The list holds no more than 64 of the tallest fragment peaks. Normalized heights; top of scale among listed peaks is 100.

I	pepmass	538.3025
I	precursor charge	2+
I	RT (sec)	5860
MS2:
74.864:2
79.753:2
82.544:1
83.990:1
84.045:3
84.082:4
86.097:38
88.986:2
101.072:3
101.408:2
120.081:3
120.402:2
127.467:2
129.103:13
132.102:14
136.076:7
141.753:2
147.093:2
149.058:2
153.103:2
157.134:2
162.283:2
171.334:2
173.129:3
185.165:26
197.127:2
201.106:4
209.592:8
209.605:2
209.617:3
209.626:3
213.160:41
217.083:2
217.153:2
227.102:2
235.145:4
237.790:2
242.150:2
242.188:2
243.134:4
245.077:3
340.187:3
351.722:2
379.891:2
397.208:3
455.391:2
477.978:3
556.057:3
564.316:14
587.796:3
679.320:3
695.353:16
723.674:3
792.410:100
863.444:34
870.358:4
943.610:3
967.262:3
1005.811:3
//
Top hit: VLAPMFERL, very strong, 99%
Modifications: none | Elemental formula: C50H82N12O12S | Calculated mass: 1074.5896 Da | Intensity explained: 67% | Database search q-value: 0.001 | Observed mass: 1074.590 Da
Peak assignments: {"132.102": "y1", "564.316": "y4", "695.353": "y5", "792.410": "y6", "863.444": "y7", "213.160": "b2", "185.165": "a2", "84.045": "immonium E-18", "86.097": "immonium L/I", "120.081": "immonium F"}

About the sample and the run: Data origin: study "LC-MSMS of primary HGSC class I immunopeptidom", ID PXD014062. Derived from Homo sapiens. Conditions of this sample: material: ovarian tumor tissue; clinical group: high-grade serous ovarian carcinoma; extract: MHC class I immunoprecipitated peptides (W6/32). Enzyme field: none; sample not digested. The spectra were recorded on Q Exactive HF.